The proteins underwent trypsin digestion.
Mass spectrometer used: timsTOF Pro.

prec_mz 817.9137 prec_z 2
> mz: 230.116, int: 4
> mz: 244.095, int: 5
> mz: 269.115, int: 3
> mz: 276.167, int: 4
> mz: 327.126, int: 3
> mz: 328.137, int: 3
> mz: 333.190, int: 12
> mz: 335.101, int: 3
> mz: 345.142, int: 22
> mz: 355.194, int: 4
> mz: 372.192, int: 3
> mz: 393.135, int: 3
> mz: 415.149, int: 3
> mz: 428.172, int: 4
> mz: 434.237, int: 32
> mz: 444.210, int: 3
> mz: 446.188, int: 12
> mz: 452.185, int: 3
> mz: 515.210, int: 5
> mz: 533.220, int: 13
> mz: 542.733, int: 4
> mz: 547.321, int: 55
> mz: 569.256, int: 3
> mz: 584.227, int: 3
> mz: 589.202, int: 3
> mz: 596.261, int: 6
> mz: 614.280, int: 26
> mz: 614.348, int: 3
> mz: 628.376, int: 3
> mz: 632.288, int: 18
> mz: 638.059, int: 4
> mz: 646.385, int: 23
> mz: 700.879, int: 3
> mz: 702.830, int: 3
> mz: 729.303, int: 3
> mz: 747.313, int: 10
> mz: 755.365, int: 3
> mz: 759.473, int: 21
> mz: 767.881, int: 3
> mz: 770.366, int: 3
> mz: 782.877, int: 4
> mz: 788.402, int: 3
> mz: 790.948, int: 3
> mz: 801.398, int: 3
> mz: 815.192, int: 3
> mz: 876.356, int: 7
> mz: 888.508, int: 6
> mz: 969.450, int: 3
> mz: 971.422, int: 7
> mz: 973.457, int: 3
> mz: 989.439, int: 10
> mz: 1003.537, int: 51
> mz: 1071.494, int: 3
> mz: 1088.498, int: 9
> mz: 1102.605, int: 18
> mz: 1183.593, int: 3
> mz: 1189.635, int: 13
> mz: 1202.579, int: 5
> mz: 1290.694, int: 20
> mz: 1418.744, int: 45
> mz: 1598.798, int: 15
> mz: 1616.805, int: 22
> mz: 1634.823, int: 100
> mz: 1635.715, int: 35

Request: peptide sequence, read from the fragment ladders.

A precursor at m/z 817.9137 with charge 2+ means a neutral mass of 1633.813 Da.

We read the y series from the C-terminus, starting from water plus a proton (19.018):
y2 276.167: +257.149 = a gap that could be E + K, or R + T
y3 333.190: +57.023 = G
y4 434.237: +101.047 = T
y5 547.321: +113.084 = L/I
y6 646.385: +99.064 = V
y7 759.473: +113.088 = L/I
y8 888.508: +129.035 = E
y9 1003.537: +115.029 = D
y10 1102.605: +99.068 = V
y11 1189.635: +87.030 = S
y12 1290.694: +101.059 = T
y13 1418.744: +128.050 = Q
Last y ion to whole peptide (MH+): 216.08 = a gap that could be D + T, or E + S

b series | from N-terminus | start H+ (1.007):
b 345.142: +344.135 = a stretch that the mass alone does not identify
b 446.188: +101.046 = T
b 533.220: +87.032 = S
b 632.288: +99.068 = V
b 747.313: +115.025 = D
b 876.356: +129.043 = E
b 989.439: +113.083 = L/I
b 1088.498: +99.059 = V

Reading, N- to C-terminus: {216.08}QTSVDELVLTG{257.149} (unresolved stretches are given as masses). L is written for L/I.

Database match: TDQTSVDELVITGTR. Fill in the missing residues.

TD weighs 216.075, for the gap of 216.08.
TR weighs 257.149, for the gap of 257.149.
The whole peptide comes to 1633.816 Da, against 1633.813 measured.

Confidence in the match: 0.99
Peak annotations: 276.167 (y2), 327.126 (b3-H2O), 333.190 (y3), 345.142 (b3), 428.172 (b4-H2O), 434.237 (y4), 446.188 (b4), 515.210 (b5-H2O), 533.220 (b5), 547.321 (y5), 614.280 (b6-H2O), 628.376 (y6-H2O), 632.288 (b6), 646.385 (y6), 700.879 (y13-H2O++), 729.303 (b7-H2O), 747.313 (b7), 759.473 (y7), 876.356 (b8), 888.508 (y8), 971.422 (b9-H2O), 989.439 (b9), 1003.537 (y9), 1071.494 (b10-NH3), 1088.498 (b10), 1102.605 (y10), 1183.593 (b11-H2O), 1189.635 (y11), 1290.694 (y12), 1418.744 (y13), 1634.823 (prec)